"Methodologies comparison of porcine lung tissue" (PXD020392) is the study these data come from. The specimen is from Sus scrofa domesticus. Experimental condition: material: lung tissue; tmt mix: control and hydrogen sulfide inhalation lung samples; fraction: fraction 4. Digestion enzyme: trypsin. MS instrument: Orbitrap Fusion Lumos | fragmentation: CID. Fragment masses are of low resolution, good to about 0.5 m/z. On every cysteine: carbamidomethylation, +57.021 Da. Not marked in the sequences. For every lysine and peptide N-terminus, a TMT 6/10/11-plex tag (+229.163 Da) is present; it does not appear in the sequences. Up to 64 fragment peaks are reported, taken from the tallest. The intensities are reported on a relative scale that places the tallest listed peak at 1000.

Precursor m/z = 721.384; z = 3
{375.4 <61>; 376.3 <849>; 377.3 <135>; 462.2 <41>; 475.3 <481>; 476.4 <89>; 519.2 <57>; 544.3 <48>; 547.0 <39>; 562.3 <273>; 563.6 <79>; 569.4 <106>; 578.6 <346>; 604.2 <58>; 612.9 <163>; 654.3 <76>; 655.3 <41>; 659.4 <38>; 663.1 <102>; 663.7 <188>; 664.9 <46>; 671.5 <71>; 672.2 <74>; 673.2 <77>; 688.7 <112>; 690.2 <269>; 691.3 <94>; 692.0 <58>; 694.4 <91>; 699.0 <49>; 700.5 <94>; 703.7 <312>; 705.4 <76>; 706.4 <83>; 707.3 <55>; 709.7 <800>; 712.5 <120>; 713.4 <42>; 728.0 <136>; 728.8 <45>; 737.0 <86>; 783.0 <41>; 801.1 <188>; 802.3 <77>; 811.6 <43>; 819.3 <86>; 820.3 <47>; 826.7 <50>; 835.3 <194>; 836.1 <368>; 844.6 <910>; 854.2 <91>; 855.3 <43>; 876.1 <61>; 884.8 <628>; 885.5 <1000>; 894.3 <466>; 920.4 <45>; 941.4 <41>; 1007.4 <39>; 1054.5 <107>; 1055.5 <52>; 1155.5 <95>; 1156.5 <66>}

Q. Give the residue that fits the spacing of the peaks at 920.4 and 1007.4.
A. The match is serine (S): gap 87.0, residue mass 87.0.

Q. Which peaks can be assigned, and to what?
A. 844.6 -> b13++, 376.3 -> y1, 884.8 -> b14-H2O++, 475.3 -> y2, 894.3 -> b14++, 578.6 -> b8++, 562.3 -> y3, 690.2 -> b4-NH3 or y4, 835.3 -> b13-H2O++, 801.1 -> b12++ or y12-H2O++, 612.9 -> b9-H2O++, 728.0 -> b11-H2O++, 377.3 -> y1 isotope, 1054.5 -> b7, 569.4 -> b8-H2O++, 1155.5 -> b8, 476.4 -> y2 isotope, 737.0 -> b11++, 819.3 -> y5, 1156.5 -> b8 isotope, 1055.5 -> b7 isotope, 820.3 -> y5 isotope, 920.4 -> y6, 941.4 -> b6, 1007.4 -> y7

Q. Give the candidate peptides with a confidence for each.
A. EGQYFSLTSTEQSVK (0.99)